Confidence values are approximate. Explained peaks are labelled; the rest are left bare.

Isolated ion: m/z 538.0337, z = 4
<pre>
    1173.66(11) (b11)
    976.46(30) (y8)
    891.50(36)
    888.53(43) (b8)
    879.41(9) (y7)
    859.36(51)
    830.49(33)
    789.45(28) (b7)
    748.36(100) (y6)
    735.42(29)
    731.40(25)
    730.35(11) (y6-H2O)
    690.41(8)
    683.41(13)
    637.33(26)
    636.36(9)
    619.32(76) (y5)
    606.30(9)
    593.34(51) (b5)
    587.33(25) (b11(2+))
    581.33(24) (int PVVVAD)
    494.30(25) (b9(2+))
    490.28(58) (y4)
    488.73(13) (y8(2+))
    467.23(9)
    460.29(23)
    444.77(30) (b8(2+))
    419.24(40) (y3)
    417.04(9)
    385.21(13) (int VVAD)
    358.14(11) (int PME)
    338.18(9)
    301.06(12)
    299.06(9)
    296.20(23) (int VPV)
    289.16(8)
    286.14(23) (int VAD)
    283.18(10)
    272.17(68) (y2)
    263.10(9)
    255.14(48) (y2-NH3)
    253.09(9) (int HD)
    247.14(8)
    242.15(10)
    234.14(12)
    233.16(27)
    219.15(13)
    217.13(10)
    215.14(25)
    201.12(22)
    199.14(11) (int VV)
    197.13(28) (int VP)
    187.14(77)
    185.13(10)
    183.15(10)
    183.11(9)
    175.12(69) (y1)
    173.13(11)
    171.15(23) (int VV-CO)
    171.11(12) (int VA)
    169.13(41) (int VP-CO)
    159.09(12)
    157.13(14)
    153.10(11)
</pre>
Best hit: KHDLVPVVVADPMEEAFPR
P(correct): 99%
PTMs: none | Monoisotopic mass: 2148.1038 Da | Error: +0.9 ppm | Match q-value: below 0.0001 | From protein: VWFA domain-containing protein (MXAN_5665, Q1D0M0) | Location: 199-217 | Organism: Myxococcus xanthus | Precursor neutral mass: 2148.106 Da | Order not shown by the fragments: K1-V5, P6-V7, A10-D11

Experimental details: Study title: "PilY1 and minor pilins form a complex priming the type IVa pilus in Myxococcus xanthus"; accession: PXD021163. Organism of origin: Myxococcus xanthus DK 1622. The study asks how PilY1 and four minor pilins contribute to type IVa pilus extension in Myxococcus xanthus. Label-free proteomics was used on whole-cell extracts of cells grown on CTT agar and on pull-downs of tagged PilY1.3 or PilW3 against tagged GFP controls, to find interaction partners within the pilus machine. Sample conditions: strain: DK1622 derivative. The proteins underwent trypsin digestion. MS/MS acquired on Q Exactive.